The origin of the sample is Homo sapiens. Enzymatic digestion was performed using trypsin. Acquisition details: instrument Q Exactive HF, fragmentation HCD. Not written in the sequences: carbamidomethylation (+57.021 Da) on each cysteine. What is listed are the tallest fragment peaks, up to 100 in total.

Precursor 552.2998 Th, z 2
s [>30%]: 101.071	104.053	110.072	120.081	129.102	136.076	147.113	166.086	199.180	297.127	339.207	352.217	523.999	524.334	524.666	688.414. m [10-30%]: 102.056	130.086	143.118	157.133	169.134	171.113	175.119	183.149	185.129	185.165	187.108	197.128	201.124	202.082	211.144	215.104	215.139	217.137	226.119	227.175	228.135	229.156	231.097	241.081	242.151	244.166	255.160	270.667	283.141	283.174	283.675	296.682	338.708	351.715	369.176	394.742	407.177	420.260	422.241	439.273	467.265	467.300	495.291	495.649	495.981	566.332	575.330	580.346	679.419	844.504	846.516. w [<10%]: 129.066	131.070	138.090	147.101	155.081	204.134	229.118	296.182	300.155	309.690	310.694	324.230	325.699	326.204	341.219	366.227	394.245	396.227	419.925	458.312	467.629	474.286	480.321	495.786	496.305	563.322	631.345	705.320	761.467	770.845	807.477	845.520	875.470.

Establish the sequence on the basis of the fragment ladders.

The neutral mass of the precursor (m/z 552.2998, 2+) is 1102.585 Da.

From a start of one proton (1.007), the b ions read from the N-terminal end:
b2 185.129: +184.122 = a gap (could be A + L/I, in either order)
b3 242.151: +57.022 = G
b4 339.207: +97.056 = P
b5 467.265: +128.058 = Q
b6 580.346: +113.081 = L/I
b7 679.419: +99.073 = V
b8 807.477: +128.058 = Q
Interval from the last b ion to the full peptide (MH+ less H2O): 278.10 = a gap (could be D + Y, or F + M, in either order)

Reading, N- to C-terminus: [184.122]GPQLVQ[278.10] (unresolved stretches are given as masses). Each L may be isoleucine.

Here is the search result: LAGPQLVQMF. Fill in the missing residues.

LA accounts for the 184.122 gap (calc. 184.121).
MF accounts for the 278.10 gap (calc. 278.109).
Peptide mass: 1102.585 Da (calculated).

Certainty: 99%
Ions assigned: Imm-F (120.081), y1 (166.086), Imm-M (104.053), Imm-Q (101.071), b4 (339.207), y2 (297.127), b6 (580.346), AGP internal (226.119), b3 (242.151), a2 (157.133), PQLVQ internal (566.332), b5 (467.265), GPQ internal (283.141), b2 (185.129), y3-18 (407.177), b7 (679.419), b8 (807.477), QLV internal (341.219), GPQL internal (396.227), b6-17 (563.322)